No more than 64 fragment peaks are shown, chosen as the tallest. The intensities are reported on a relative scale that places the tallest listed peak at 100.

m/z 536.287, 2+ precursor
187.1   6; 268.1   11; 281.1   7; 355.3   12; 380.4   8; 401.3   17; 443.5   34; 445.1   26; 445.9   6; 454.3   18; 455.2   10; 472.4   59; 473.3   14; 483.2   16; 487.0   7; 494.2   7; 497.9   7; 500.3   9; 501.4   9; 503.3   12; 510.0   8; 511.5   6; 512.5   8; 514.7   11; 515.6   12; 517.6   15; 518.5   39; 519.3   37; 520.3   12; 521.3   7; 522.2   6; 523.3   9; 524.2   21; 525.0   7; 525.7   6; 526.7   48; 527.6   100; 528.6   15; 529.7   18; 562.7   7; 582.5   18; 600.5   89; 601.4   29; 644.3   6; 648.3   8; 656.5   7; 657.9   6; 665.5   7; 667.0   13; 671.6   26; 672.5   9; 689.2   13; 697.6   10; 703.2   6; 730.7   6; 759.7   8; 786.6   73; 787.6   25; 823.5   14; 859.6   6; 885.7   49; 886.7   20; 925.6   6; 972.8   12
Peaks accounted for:
- y_6, 600.5
- y_7, 671.6
- y_8, 786.6
- y_9, 885.7
- y_9++, 443.5
- y_10, 972.8
- y_10++, 487.0
- b_4, 401.3
- b_8, 697.6
- b_10, 925.6
- b_6-H2O, 511.5
- b_5 or y_4, 472.4
- b_7-H2O or y_6-H2O, 582.5
- p-H2O++, 527.6
- y_6 isotope, 601.4
- y_7 isotope, 672.5
- y_8 isotope, 787.6
- y_9 isotope, 886.7
Interpretation: VSVDAGAPLDK
Confidence in the match: near certain
Other candidates: nothing close
Molecular formula: C46H78N12O17; Theoretical neutral mass: 1070.5608 Da; Bonds covered: 7 of 10; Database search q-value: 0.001; Observed mass: 1070.559 Da; Peptide ends: one end was not made by the enzyme

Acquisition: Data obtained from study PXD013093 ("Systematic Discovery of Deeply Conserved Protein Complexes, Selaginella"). The sample analysed here came from Selaginella moellendorffii. Experimental condition: run type: fraction series; material: green tissue; extract: native protein extract, size exclusion chromatography; fraction: SEC fraction 26. Proteolytic enzyme: trypsin. MS used: Orbitrap Fusion Lumos. The fragment scans are low resolution (about ±0.5 m/z).